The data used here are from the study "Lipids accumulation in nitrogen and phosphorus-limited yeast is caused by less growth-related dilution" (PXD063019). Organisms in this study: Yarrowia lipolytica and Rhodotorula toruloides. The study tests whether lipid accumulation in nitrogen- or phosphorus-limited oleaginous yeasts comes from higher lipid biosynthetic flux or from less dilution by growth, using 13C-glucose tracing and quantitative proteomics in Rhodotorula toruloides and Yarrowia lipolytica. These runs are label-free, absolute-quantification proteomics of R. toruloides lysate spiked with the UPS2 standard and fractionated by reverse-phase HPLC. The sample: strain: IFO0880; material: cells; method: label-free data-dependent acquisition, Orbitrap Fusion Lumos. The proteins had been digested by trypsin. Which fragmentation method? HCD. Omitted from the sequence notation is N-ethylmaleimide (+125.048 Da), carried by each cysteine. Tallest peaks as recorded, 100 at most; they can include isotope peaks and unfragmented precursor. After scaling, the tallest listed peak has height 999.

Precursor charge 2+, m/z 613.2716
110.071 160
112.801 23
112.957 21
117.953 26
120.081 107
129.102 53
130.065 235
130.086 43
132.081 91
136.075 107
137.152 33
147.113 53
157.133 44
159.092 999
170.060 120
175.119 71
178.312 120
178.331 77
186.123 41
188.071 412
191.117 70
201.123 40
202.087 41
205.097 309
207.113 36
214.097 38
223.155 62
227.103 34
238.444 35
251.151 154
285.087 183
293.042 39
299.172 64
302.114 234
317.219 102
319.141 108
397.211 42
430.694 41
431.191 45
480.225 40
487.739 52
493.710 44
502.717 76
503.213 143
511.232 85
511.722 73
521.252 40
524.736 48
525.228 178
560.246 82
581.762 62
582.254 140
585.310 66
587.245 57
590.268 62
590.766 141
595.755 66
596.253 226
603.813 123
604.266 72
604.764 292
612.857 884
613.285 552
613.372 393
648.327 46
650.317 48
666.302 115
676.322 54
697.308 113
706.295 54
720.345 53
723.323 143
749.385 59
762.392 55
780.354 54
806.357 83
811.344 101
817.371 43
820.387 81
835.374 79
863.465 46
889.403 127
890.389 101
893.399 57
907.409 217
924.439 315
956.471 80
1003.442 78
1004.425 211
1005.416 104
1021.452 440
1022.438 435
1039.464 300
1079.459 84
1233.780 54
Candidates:
1) WDLNHGPSNW	99%
Modifications: none
Elemental formula: C56H72N16O16
Mass error: -2.1 ppm
Explained intensity: 43%
Order not shown by the fragments: P7-S8
Annotated peaks:
- 110.071: immonium H
- 159.092: immonium W
- 205.097: y1
- 302.114: b2
- 319.141: y2
- 480.225: int DLNH
- 502.717: b9-NH3²⁺
- 511.232: b9²⁺
- 511.722: y9-NH3²⁺
- 560.246: y5
- 604.266: parent-H2O²⁺
- 604.764: parent-NH3²⁺
- 666.302: b5
- 697.308: y6
- 706.295: b6-NH3
- 723.323: b6
- 811.344: y7
- 889.403: b8-H2O
- 890.389: b8-NH3
- 907.409: b8
- 924.439: y8
- 1003.442: b9-H2O
- 1004.425: b9-NH3
- 1021.452: b9
- 1022.438: y9-NH3
- 1039.464: y9